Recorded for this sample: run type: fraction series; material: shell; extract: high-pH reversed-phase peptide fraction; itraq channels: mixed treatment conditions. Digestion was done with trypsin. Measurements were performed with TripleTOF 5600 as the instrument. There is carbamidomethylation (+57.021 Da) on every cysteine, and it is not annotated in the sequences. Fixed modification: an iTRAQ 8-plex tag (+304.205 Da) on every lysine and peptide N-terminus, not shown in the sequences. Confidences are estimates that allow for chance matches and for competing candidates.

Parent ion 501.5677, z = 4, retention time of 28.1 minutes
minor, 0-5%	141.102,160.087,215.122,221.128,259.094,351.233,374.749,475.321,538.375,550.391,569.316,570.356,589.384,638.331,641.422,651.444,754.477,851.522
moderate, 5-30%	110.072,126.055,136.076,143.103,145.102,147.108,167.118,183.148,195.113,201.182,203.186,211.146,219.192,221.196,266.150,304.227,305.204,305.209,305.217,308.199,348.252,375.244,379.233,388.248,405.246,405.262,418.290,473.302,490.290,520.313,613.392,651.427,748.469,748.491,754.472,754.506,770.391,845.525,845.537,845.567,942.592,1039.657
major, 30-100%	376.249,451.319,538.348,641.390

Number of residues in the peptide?
Its length is 14 residues.

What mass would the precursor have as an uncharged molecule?
A neutral mass of 2002.242 Da follows from (m/z − 1.00728) × 4.

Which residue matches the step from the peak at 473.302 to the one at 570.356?
They sit 97.054 apart, and that matches proline (P) (residue mass 97.053).

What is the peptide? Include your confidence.
APPAIPLPPPPLSK
Match probability: 99%
Runners-up: n/a

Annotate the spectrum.
167.118: int PP-CO; 195.113: int PP; 266.150: int PPA; 348.252: a1; 374.749: y4^2; 376.249: b1; 379.233: int PPAI; 405.246: int PLPP; 451.319: y1; 473.302: b2; 538.348: y2; 570.356: b3; 641.390: b4; 651.427: y3; 748.491: y4; 754.477: b5; 845.537: y5; 851.522: b6; 942.592: y6; 1039.657: y7

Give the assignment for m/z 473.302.
Peak at m/z 473.302, assigned b2: the first 2 residues (AP), charge 1+.

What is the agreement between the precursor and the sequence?
We calculate m/z 501.5683, so the error is -1.2 ppm.

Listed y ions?
y1, y2, y3, y4, y5, y6 and y7.

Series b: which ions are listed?
b1, b2, b3, b4, b5 and b6.